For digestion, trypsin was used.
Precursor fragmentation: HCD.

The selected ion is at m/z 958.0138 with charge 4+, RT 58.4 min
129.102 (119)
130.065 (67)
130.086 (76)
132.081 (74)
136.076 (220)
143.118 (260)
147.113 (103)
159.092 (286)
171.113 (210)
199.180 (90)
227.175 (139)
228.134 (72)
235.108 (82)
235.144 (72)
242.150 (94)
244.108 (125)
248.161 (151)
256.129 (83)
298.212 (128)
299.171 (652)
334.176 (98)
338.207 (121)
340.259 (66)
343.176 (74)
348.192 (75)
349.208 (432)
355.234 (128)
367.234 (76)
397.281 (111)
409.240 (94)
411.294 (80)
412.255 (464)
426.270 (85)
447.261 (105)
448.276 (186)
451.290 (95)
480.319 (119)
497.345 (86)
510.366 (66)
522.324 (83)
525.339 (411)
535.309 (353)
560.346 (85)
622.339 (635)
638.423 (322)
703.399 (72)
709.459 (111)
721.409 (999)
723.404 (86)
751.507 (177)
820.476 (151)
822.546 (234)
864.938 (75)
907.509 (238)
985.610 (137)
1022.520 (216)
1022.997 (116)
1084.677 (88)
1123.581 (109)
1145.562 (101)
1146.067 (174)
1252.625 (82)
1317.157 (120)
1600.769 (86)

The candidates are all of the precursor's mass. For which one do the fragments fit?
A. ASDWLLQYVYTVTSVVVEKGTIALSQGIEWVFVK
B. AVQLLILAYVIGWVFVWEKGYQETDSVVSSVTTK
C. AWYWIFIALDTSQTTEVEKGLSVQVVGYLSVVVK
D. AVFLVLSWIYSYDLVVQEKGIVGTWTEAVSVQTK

AVQLLILAYVIGWVFVWEKGYQETDSVVSSVTTK, option B.

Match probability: 99%
Marked peaks: y1+ = 147.113 | y2+ = 248.161 | y3+ = 349.208 | y4+ = 448.276 | y5+ = 535.309 | y6+ = 622.339 | y7+ = 721.409 | y8+ = 820.476 | y9+ = 907.509 | y11+ = 1123.581 | y12+ = 1252.625 | y15+ = 1600.769 | y16++ = 864.938 | y20++ = 1145.562 | b2+ = 171.113 | b3+ = 299.171 | b4+ = 412.255 | b5+ = 525.339 | b6+ = 638.423 | b7+ = 751.507 | b8+ = 822.546 | b9+ = 985.610 | b10+ = 1084.677 | y1-H2O+ = 129.102 | y1-NH3+ = 130.086 | y7-H2O+ = 703.399 | a2+ = 143.118 | a5+ = 497.345 | internal-LL-CO = 199.180 | internal-LL = 227.175 | internal-VQ = 228.134 | internal-AY = 235.108 | internal-QL = 242.150 | internal-GW = 244.108 | internal-ILA = 298.212 | internal-AYV = 334.176 | internal-LLI = 340.259 | internal-GWV = 343.176 | internal-LAY = 348.192 | internal-QLL = 355.234 | internal-LILA = 411.294 | internal-LAYV = 447.261 | imm. Y = 136.076 | imm. W = 159.092 | y20++ isotope = 1146.067